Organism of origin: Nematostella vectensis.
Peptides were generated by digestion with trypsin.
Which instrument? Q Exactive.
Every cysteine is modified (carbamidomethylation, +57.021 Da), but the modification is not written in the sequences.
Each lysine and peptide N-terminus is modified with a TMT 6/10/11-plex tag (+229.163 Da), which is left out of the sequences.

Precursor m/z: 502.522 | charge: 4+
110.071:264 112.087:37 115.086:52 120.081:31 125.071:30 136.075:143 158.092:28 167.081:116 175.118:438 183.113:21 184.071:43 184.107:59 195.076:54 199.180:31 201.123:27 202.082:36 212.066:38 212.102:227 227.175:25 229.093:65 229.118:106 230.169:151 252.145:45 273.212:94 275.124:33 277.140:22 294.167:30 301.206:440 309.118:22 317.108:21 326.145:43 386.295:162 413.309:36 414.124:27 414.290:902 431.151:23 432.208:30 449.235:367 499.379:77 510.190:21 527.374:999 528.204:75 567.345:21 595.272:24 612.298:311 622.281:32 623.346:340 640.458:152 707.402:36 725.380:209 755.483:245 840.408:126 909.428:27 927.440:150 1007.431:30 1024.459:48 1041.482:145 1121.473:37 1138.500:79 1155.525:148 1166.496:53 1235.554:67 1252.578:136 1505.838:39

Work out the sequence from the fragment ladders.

For precursor m/z 502.522 and charge 4+: neutral mass 2006.059 Da.

y ions, from the C-terminus, starting at water plus a proton (19.018):
y1 175.118: +156.100 = R
y3 449.235: +274.117 = tentatively H + H
y4 612.298: +163.063 = Y
y5 725.380: +113.082 = L/I
y6 840.408: +115.028 = D
y7 927.440: +87.032 = S
y8 1041.482: +114.042 = N
y9 1155.525: +114.043 = N
y10 1252.578: +97.053 = P
What remains between the final y ion and the whole peptide (MH+)? 754.49 = residues not identified by this step

From the N-terminus, the b series, with one proton (1.007) as its origin:
b1 301.206: +300.199 = A with the terminal +229.16
b2 414.290: +113.084 = L/I
b3 527.374: +113.084 = L/I
b4 640.458: +113.084 = L/I
b5 755.483: +115.025 = D

Combined: ALLLDPNNSDLY[gap 274.117]R. These steps give only the mass of each gap. L is written for L/I.

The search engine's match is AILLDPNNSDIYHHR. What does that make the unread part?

The gap of 274.117 is HH, calculated 274.118.
Total: 2006.054 Da calculated, 2006.059 Da from the precursor.

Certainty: 99%
Fragment ions: 110.071: H immonium, 112.087: R-NH3 immonium, 136.075: Y immonium, 158.092: y1-NH3+, 175.118: y1+, 184.071: int NS-H2O, 184.107: int PN-CO, 199.180: int IL-CO, 201.123: int LD-CO, 202.082: int NS, 212.102: int PN, 227.175: int IL, 229.093: int NN, 229.118: int LD, 230.169: whole tag, 273.212: a1+, 275.124: int HH, 294.167: y2-H2O+, 301.206: b1+, 317.108: int NSD, 326.145: int PNN, 386.295: a2+, 414.290: b2+, 431.151: int NNSD, 432.208: y3-NH3+, 449.235: y3+, 499.379: a3+, 527.374: b3+, 528.204: int PNNSD, 595.272: y4-NH3+, 612.298: y4+, 640.458: b4+, 725.380: y5+, 755.483: b5+, 840.408: y6+, 909.428: y7-H2O+, 927.440: y7+, 1024.459: y8-NH3+, 1041.482: y8+, 1138.500: y9-NH3+, 1155.525: y9+, 1235.554: y10-NH3+, 1252.578: y10+